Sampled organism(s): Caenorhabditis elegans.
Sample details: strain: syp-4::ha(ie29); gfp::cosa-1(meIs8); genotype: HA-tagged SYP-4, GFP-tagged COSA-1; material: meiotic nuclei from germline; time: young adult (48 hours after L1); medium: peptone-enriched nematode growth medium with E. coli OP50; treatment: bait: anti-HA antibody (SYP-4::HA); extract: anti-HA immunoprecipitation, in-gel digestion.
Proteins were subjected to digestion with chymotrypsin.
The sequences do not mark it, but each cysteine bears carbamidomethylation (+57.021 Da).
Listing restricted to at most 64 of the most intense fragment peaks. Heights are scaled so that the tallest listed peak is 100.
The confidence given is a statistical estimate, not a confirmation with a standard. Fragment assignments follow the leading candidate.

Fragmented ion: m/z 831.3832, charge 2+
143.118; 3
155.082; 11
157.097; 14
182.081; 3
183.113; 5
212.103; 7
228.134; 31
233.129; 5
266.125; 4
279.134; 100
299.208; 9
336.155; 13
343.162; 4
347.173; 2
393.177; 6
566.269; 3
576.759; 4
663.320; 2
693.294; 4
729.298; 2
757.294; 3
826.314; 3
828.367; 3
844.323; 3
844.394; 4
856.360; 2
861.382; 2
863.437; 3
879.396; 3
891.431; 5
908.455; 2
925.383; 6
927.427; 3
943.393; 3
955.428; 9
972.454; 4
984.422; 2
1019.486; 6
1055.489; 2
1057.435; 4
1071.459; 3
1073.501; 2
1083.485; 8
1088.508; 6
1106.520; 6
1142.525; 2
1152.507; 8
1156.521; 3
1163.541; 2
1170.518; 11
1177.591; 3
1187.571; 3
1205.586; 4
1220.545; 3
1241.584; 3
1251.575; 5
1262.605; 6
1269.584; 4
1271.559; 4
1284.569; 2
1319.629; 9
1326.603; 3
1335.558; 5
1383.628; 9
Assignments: 182.081 is y1+ +Y, 279.134 is y2+ +P, 336.155 is y3+ +G, 393.177 is y4+ +G, 844.394 is y8+, 972.454 is y9+ +Q, 1073.501 is y10+ +T, 1220.545 is y11+ +M[Oxidation], 1335.558 is y12+ +D, 157.097 is b2+ +VG, 228.134 is b3+ +A, 955.428 is b9+, 1083.485 is b10+ +Q, 1170.518 is b11+ +S, 1269.584 is b12+ +V, 1326.603 is b13+ +G, 1383.628 is b14+ +G, 1055.489 is y10-H2O+, 1271.559 is y12-CH4SO+, 891.431 is b9-CH4SO+, 1019.486 is b10-CH4SO+, 1106.520 is b11-CH4SO+, 1152.507 is b11-H2O+, 576.759 is b11-H2O++, 1205.586 is b12-CH4SO+, 1251.575 is b12-H2O+, 1262.605 is b13-CH4SO+, 1319.629 is b14-CH4SO+, 1142.525 is a11+, 155.082 is internal GP, 212.103 is internal GGP, 266.125 is internal QH, 343.162 is internal GAVD
Best match: VGAVDM[Oxidation]TQHQSVGGPY [99%]
Elemental formula: C70H108N20O25S; Theoretical neutral mass: 1660.7515 Da; Precursor mass error: +0.2 ppm; Matched intensity: 75%; Bonds covered: 14 of 15; Precursor neutral mass: 1660.752 Da; Termini: one end was not made by the enzyme